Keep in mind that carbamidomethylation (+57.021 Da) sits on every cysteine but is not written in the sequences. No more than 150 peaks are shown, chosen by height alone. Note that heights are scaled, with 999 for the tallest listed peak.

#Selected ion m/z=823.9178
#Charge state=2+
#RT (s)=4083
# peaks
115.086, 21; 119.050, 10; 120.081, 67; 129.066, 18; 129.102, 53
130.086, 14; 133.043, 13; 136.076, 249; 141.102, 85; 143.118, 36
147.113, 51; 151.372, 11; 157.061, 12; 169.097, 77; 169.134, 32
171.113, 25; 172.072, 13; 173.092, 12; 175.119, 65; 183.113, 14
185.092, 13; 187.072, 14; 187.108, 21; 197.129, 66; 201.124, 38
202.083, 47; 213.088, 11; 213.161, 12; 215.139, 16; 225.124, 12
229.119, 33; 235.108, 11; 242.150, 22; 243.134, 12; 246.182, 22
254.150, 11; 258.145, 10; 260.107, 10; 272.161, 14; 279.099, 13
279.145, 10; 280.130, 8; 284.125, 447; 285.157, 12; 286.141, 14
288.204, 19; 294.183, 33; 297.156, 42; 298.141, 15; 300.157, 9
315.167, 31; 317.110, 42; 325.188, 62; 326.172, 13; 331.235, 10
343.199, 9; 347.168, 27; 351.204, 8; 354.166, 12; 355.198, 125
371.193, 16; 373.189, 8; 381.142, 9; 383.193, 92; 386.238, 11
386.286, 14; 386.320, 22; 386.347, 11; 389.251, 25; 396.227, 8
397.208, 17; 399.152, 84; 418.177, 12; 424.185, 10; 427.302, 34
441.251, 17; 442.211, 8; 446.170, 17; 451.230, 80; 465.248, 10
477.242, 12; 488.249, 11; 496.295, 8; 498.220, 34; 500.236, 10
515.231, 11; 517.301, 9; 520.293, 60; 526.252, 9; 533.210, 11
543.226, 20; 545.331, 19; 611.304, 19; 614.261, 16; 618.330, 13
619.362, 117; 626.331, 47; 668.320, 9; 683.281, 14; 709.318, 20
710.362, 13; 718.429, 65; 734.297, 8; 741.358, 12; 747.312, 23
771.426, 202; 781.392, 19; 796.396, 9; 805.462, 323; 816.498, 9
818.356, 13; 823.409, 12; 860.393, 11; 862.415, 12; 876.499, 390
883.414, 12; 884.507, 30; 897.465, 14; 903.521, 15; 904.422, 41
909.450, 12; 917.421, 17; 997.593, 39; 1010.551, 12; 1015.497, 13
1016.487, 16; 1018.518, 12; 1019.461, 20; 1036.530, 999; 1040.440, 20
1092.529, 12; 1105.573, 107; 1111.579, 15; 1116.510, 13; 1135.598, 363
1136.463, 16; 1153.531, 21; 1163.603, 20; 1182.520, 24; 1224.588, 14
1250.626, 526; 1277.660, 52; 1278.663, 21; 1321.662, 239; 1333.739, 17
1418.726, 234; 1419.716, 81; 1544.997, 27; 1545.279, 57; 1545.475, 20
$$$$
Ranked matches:
1) IDPADVCASVVMTLR: 99%
PTMs: only the fixed ones
Elemental formula: C69H119N19O23S2
Calculated monoisotopic mass: 1645.8168 Da
Precursor mass error: +2.6 ppm
Share of listed intensity explained: 61%
Bond coverage: 13 of 14
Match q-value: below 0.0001
Interpreted peaks: 133.04 is immonium C(cam) | 141.10 is internal-PA-28 | 169.10 is internal-PA | 175.12 is y1 | 185.09 is internal-DP-28 | 187.07 is internal-AD | 187.11 is internal-SV | 197.13 is internal-TL-18 | 201.12 is a2 | 213.09 is internal-DP | 215.14 is internal-TL | 229.12 is b2 | 258.15 is internal-ASV | 260.11 is internal-VC | 284.13 is internal-DPA | 286.14 is internal-ADV | 288.20 is y2 | 326.17 is b3 | 383.19 is internal-PADV | 389.25 is y3 | 397.21 is b4 | 399.15 is internal-DPAD | 418.18 is internal-VCAS | 446.17 is internal-ADVC | 520.29 is y4 | 543.23 is internal-PADVC | 611.30 is b6 | 614.26 is internal-PADVCA | 619.36 is y5 | 718.43 is y6 | 805.46 is y7 | 876.50 is y8 | 1018.52 is y9-18 | 1036.53 is y9 | 1135.60 is y10 | 1250.63 is y11 | 1321.66 is y12 | 1418.73 is y13

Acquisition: Recorded for this sample: organism: Treponema phagedenis; material: cell pellet. Protein digestion was performed with trypsin. The instrument used was Q Exactive.